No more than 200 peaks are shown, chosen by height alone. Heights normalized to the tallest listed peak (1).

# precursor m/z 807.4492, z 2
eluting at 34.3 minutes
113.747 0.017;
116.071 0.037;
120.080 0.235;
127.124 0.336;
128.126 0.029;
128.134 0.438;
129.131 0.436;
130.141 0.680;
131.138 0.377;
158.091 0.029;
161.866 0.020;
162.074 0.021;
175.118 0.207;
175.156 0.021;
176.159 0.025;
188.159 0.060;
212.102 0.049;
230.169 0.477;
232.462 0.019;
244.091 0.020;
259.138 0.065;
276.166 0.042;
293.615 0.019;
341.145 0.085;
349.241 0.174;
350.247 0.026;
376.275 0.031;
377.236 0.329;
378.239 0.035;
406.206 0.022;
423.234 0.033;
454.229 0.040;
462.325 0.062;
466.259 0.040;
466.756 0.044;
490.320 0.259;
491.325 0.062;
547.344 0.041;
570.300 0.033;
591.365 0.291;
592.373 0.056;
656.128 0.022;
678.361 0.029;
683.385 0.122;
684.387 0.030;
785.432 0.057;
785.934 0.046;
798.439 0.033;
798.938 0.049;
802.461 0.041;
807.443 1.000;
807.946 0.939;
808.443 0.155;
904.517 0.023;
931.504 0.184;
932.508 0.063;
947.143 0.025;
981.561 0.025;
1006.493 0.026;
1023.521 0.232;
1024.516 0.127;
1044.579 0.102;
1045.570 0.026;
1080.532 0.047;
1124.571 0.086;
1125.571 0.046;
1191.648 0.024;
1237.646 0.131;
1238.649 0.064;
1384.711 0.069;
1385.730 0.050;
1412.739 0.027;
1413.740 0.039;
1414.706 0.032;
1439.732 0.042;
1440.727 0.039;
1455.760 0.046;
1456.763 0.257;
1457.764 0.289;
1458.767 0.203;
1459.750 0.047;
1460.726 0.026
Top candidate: [TMT6plex]-FLTPNELFFTR
Certainty: 99%
Also possible: nothing close
Modifications: a TMT 6/10/11-plex tag on the N-terminus; Monoisotopic mass: 1612.8816 Da; Mass error: +1.4 ppm; Matched intensity: 82%; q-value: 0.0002; Source protein: Sulfite oxidase (SUOX, P07850); Taxon: Gallus gallus; Precursor neutral mass: 1612.884 Da; Order not fixed by the main ion series: P4-N5
Peaks accounted for: parent^2 at 807.443 | parent^2 13C at 807.946 | reporter at 130.141 | tag ion at 230.169 | reporter at 128.134 | reporter at 129.131 | reporter at 131.138 | reporter at 127.124 | b1 at 377.236 | b3 at 591.365 | b2 at 490.320 | immonium F at 120.080 | y8 at 1023.521 | y1 at 175.118 | b6 at 931.504 | a1 at 349.241 | parent^2 13C2 at 808.443 | y10 at 1237.646 | y8 13C at 1024.516 | y5 at 683.385 | b7 at 1044.579 | y9 at 1124.571 | int(PNE) at 341.145 | y2-17 at 259.138 | y10 13C at 1238.649 | b6 13C at 932.508 | b2 13C at 491.325 | a2 at 462.325 | b5-17 at 785.432 | b3 13C at 592.373 | parent-17^2 at 798.938 | int(PN) at 212.102 | y9 13C at 1125.571 | y2 at 276.166 | b5 at 802.461 | int(PNEL) at 454.229 | b1 13C at 378.239 | parent-18^2 at 798.439 | y3 at 423.234 | y4 at 570.300 | y5 13C at 684.387 | y1-17 at 158.091 | reporter at 128.126 | a1 13C at 350.247 | y8-17 at 1006.493 | b8 at 1191.648 | y3-17 at 406.206 | int(NE) at 244.091

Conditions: The origin of the sample is Gallus gallus. Recorded for this sample: strain: specific-pathogen-free chicken; material: bursa of Fabricius; fraction: 5. Protease for the digest: trypsin. Data were collected with HCD fragmentation on Q Exactive Plus.